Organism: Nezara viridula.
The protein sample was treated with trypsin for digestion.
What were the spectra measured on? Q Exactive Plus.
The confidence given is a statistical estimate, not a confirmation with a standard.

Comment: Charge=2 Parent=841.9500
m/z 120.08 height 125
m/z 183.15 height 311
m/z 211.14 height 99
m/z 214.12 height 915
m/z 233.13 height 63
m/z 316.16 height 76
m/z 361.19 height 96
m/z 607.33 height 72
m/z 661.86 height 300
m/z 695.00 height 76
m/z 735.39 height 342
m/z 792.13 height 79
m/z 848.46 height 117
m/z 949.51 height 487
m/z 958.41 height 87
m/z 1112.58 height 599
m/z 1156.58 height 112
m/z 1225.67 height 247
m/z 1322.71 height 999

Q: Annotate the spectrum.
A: F immonium at 120.08, internal-PL-CO at 183.15, internal-PL at 211.14, b2 at 214.12, b3 at 361.19, y5 at 607.33, y11++ at 661.86, y6 at 735.39, y7 at 848.46, y8 at 949.51, y9 at 1112.58, y10 at 1225.67, y11 at 1322.71

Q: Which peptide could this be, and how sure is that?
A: {"VNFPLYTLQMLTSR": "99%"}

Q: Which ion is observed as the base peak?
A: The ion observed at m/z 1322.71 is y11. It represents the last 11 residues (PLYTLQMLTSR), charge 1+.

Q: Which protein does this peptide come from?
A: Prolactin regulatory element-binding protein (NEZAVI_LOCUS455, A0A9P0DZG8), residues 14 to 27.

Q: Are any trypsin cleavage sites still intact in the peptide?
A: No.